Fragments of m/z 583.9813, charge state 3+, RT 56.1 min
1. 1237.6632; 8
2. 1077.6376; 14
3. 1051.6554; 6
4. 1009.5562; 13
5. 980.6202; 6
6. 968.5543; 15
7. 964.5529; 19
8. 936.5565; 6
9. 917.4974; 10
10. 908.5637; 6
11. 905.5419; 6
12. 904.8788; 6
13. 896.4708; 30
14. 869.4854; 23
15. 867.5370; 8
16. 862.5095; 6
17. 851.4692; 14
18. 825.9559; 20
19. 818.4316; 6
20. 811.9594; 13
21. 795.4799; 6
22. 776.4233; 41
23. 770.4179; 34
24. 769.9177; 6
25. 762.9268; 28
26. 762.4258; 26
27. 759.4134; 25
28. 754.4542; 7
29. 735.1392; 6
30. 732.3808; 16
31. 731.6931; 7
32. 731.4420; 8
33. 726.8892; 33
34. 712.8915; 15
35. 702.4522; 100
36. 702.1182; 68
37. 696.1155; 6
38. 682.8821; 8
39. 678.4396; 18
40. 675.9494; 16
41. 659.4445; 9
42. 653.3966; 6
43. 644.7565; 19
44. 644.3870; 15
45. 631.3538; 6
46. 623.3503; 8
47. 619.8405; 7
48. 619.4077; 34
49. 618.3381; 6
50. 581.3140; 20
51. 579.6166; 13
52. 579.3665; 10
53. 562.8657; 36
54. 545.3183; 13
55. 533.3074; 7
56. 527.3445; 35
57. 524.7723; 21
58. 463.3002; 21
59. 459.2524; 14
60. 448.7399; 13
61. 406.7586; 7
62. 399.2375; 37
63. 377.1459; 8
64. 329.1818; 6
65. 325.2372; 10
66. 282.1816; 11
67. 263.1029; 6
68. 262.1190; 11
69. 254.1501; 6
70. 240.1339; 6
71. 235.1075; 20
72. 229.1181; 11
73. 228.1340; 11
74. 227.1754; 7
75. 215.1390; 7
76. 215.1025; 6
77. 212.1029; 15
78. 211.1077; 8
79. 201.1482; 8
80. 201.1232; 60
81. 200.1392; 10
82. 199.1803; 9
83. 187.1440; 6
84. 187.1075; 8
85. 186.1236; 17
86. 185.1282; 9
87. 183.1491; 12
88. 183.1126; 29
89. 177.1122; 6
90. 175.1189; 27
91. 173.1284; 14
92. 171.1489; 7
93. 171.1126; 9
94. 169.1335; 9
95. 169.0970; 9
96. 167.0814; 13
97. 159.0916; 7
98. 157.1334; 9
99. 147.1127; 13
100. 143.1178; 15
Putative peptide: PNTTVDLLHDVWLAR (prob. 0.90)
Molecular formula: C79H124N22O23; Bond coverage: 8 of 14; Protein: Gem-associated protein 2 (Gem2, Q9VVX0); Position in protein: 165-179; Taxon: Drosophila melanogaster; Residues whose order the peaks leave open: P1-N2, T3-V5, D6-L7, W12-A14
Annotated peaks: {"159.09": "imm W", "175.12": "y1", "212.10": "b2", "448.74": "y7^2+", "545.32": "y4", "644.39": "y5", "759.41": "y6", "769.92": "y13^2+", "818.43": "y14-17^2+", "896.47": "y7", "1009.56": "y8", "1237.66": "y10"}

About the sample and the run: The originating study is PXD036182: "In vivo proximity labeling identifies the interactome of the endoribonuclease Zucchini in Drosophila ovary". The origin of the sample is Drosophila melanogaster. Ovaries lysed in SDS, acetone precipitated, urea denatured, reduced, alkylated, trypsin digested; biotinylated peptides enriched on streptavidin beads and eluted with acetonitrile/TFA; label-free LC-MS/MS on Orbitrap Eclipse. Conditions of this sample: material: ovary; genotype: transgenic Zucchini-TurboID; treatment: bait: Zucchini-TurboID; extract: streptavidin-enriched biotinylated peptides. Cleavage enzyme: trypsin. The instrument was Orbitrap Eclipse, and the fragmentation method was HCD.